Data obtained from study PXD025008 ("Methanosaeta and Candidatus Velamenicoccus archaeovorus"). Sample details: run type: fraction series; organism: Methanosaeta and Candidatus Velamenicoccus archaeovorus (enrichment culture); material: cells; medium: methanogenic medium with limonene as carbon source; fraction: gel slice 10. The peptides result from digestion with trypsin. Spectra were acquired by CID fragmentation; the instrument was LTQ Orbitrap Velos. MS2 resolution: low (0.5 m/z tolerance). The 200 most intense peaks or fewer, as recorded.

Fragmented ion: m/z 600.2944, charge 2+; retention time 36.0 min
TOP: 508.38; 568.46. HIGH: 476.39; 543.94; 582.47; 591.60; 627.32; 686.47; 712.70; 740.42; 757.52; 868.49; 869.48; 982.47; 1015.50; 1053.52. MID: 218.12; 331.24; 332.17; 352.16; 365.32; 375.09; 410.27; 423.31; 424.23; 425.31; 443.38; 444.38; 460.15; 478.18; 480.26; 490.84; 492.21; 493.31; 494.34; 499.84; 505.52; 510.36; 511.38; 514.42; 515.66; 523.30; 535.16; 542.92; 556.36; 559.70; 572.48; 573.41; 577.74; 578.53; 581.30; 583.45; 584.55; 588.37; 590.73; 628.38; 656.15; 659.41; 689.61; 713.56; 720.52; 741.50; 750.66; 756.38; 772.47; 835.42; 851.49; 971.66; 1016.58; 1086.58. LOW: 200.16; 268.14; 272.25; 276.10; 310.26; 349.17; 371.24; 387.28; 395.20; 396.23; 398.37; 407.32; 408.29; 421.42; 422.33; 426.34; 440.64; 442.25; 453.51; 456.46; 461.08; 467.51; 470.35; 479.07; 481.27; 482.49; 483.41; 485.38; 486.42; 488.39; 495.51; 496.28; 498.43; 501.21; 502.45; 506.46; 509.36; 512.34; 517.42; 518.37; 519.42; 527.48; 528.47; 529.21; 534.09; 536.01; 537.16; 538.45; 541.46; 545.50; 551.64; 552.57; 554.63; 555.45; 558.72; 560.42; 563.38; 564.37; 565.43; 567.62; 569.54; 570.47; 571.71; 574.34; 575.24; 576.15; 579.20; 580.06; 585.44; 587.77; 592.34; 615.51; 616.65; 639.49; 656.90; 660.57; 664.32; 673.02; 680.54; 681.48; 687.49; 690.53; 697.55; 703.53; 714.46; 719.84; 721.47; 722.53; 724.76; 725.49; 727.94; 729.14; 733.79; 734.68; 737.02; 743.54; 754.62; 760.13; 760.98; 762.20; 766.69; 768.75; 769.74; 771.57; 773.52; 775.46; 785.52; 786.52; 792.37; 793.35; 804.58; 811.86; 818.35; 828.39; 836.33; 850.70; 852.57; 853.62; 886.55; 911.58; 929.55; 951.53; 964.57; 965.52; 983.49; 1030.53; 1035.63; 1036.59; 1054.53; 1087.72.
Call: IAM[Oxidation]QLM[Oxidation]DFAK, very high, 99%
Mods: oxidation on M3 and oxidation on M6
Molecular formula: C52H86N12O16S2
Precursor mass error: +1.4 ppm
Bonds covered: 9 of 9
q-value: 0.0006
Neutral mass: 1198.574 Da
Ions assigned:
y2	218.12
y3	365.32
b4	460.15
b4 M+1	461.08
y4	480.26
y4 M+1	481.27
y8(2+)	508.38
y9(2+)	543.94
b5-17	556.36
b5	573.41
b5 M+1	574.34
prec-18(2+)	591.60
y5	627.32
y5 M+1	628.38
y6	740.42
y6 M+1	741.50
b7	835.42
b7 M+1	836.33
y7	868.49
y7 M+1	869.48
b8	982.47
b8 M+1	983.49
y8	1015.50
y8 M+1	1016.58
b9	1053.52
b9 M+1	1054.53
y9	1086.58
y9 M+1	1087.72